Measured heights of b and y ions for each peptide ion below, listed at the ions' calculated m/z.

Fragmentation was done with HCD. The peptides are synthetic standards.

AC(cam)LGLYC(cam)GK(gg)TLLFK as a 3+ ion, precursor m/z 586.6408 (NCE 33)
232.075,"100" = b2
920.556,"63" = y7
1080.587,"60" = y8
294.181,"56" = y2
622.329,"54" = y9++
707.382,"36" = y11++
621.397,"32" = y5
147.113,"30" = y1
540.797,"30" = y8++
1243.650,"29" = y9
407.265,"24" = y3
763.924,"24" = y12++
678.871,"15" = y10++
520.349,"14" = y4
863.535,"12" = y6
345.159,"8" = b3
515.265,"8" = b5
402.181,"6" = b4
1413.756,"5" = y11
311.202,"3" = y5++
432.271,"3" = y6++
460.782,"3" = y7++
678.328,"3" = b6
843.939,"3" = y13++

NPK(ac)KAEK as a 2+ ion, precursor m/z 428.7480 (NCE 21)
371.727,"100" = y6++
147.113,"18" = y1
710.383,"13" = b6
645.393,"12" = y5
276.155,"7" = y2
323.200,"7" = y5++
742.446,"7" = y6
347.193,"6" = y3
382.208,"6" = b3
475.287,"6" = y4
581.341,"3" = b5

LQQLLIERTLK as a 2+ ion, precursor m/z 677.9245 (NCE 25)
1113.699,"100" = y9
242.150,"88" = b2
872.556,"83" = y7
759.472,"74" = y6
557.353,"70" = y9++
370.208,"61" = b3
985.640,"61" = y8
621.382,"43" = y10++
646.388,"42" = y5
1208.736,"37" = b10
483.293,"36" = b4
147.113,"33" = y1
517.346,"28" = y4
596.377,"27" = b5
548.330,"26" = b9++
1095.652,"18" = b9
260.197,"10" = y2
709.461,"9" = b6
361.245,"7" = y3
994.604,"7" = b8
838.503,"6" = b7
497.806,"5" = b8++
604.872,"4" = b10++

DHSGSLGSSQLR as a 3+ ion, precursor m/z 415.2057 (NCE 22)
484.179,"100" = b5
503.294,"85" = y4
647.347,"80" = y6
590.326,"58" = y5
416.262,"52" = y3
654.284,"52" = b7
288.203,"30" = y2
597.263,"30" = b6
295.666,"27" = y5++
175.119,"22" = y1
252.150,"18" = y4++
253.093,"15" = b2
327.646,"12" = b7++
741.316,"12" = b8
324.177,"10" = y6++
299.135,"8" = b6++
371.162,"7" = b8++
340.125,"3" = b3
1128.576,"3" = y11

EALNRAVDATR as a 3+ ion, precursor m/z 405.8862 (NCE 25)
462.231,"100" = y4
451.744,"77" = y8++
508.286,"55" = y9++
347.204,"27" = y3
394.722,"18" = y7++
561.299,"14" = y5
543.804,"12" = y10++
276.167,"8" = y2
632.336,"6" = y6
175.119,"5" = y1
201.087,"3" = b2
231.619,"3" = y4++

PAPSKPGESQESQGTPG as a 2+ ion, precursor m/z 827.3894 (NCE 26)
741.347,"100" = b15++
173.092,"58" = y2
743.344,"57" = y15++
1481.687,"29" = b15
1173.502,"21" = y12
274.140,"18" = y3
481.277,"16" = b5
662.312,"9" = b13++
1108.527,"8" = b11
169.097,"7" = b2
690.823,"7" = b14++
778.863,"7" = y16++
1323.618,"6" = b13
353.182,"5" = b4
979.484,"4" = b10
1195.559,"4" = b12
1485.682,"4" = y15

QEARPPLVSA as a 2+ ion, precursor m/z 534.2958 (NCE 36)
177.087,"100" = y2
792.436,"58" = b7
810.483,"39" = y8
891.505,"27" = b8
485.247,"16" = b4
583.345,"14" = y6
939.526,"11" = y9
291.653,"9" = b5++
739.446,"7" = y7
258.108,"5" = b2
276.155,"4" = y3
396.722,"4" = b7++
489.772,"4" = b9++
340.180,"3" = b6++
446.256,"3" = b8++
978.537,"3" = b9

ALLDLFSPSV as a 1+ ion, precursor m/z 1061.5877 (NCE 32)
413.239,"100" = b4
302.171,"83" = y3
389.203,"45" = y4
185.128,"30" = b2
526.324,"27" = b5
298.213,"16" = b3
673.392,"14" = b6
760.424,"14" = b7
205.118,"12" = y2
536.271,"2" = y5

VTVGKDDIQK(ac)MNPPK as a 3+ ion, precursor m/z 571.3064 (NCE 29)
756.407,"100" = y6
341.218,"64" = y3
706.864,"43" = y12++
806.922,"35" = y14++
201.123,"29" = b2
586.302,"21" = y5
884.466,"16" = y7
147.113,"15" = y1
244.166,"13" = y2
455.261,"12" = y4
715.362,"10" = b7
1227.604,"10" = y10
678.353,"7" = y11++
828.446,"7" = b8
997.550,"6" = y8
1112.577,"6" = y9
563.809,"3" = b10++
171.113,"2" = y3++
378.707,"2" = y6++
600.335,"2" = b6
956.505,"2" = b9